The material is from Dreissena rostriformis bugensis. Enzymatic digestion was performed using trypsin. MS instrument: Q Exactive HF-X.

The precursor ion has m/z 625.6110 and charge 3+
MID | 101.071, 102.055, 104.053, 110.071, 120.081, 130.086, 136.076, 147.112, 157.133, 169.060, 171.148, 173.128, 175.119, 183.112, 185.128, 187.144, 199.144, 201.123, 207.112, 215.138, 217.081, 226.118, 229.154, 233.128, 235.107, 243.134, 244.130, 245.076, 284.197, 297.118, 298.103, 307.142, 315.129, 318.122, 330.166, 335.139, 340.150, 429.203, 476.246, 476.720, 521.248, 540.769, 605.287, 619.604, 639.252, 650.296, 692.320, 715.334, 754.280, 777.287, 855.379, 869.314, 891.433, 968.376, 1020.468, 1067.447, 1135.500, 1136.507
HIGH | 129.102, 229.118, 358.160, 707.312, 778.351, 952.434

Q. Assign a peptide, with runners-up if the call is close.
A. QGEM[Oxidation]AFDKPYSEETAR (confidence 0.99)

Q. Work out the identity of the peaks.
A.
  101.071 a1
  102.055 E immonium
  104.053 M immonium
  120.081 F immonium
  136.076 Y immonium
  169.060 b2-17
  175.119 y1
  297.118 b3-18
  298.103 b3-17
  315.129 b3
  476.246 y4
  476.720 y8^2+
  540.769 y9^2+
  605.287 y5
  619.604 precursor-18^3+
  692.320 y6
  777.287 b7-18
  855.379 y7
  952.434 y8

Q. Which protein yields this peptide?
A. AAA+ ATPase domain-containing protein (DPMN_169694, A0A9D4DVQ0, Dreissena polymorpha), residues 676 to 691.

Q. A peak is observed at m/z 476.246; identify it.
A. The m/z 476.246 peak is y4, meaning the last 4 residues (ETAR), charge 1+.

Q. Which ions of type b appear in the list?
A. b3.